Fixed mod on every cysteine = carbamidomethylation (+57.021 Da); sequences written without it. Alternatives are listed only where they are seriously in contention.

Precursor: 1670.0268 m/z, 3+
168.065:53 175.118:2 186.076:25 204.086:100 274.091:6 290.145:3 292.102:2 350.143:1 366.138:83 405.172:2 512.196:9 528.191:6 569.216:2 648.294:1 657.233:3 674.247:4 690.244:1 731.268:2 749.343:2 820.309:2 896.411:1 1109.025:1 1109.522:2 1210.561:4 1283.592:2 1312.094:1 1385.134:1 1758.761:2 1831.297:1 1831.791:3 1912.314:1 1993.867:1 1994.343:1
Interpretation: SLGSGGSVSQLFSN[Glycan:HexNAc6Hex7Fuc1NeuAc1]FTGSVDDR with an M+1 precursor
Estimated confidence: 0.90
Modified residues: an N-glycan of composition HexNAc6Hex7Fuc1NeuAc1 on N14
Elemental formula: C200H320N34O113
Explained intensity: 93%
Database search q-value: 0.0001
Measured neutral mass: 5007.059 Da (M+1 peak)
Order not fixed by the main ion series: S1-N14, G17-V19
Fragment matches: [(175.118, "y1"), (290.145, "y2"), (405.172, "y3"), (648.294, "y6"), (749.343, "y7"), (896.411, "y8"), (168.065, "oxonium HexNAc-2H2O"), (186.076, "oxonium HexNAc-H2O"), (204.086, "oxonium HexNAc"), (274.091, "oxonium NeuAc-H2O"), (292.102, "oxonium NeuAc"), (366.138, "oxonium HexHexNAc"), (512.196, "oxonium HexHexNAcFuc"), (528.191, "oxonium Hex2HexNAc"), (657.233, "oxonium HexHexNAcNeuAc"), (1109.025, "Y0++"), (1210.561, "Y1++"), (1283.592, "Y1+Fuc++"), (1312.094, "Y2++"), (1385.134, "Y2+Fuc++"), (1109.522, "Y0++ 13C")]

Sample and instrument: Proteins digested either in solution (ISD) or by protein aggregation capture (PAC); optional plasma pretreatments coded SMSC and RPR; LC-MS/MS proteomics. The proteins were cleaved with trypsin. Peptide fragmentation: HCD.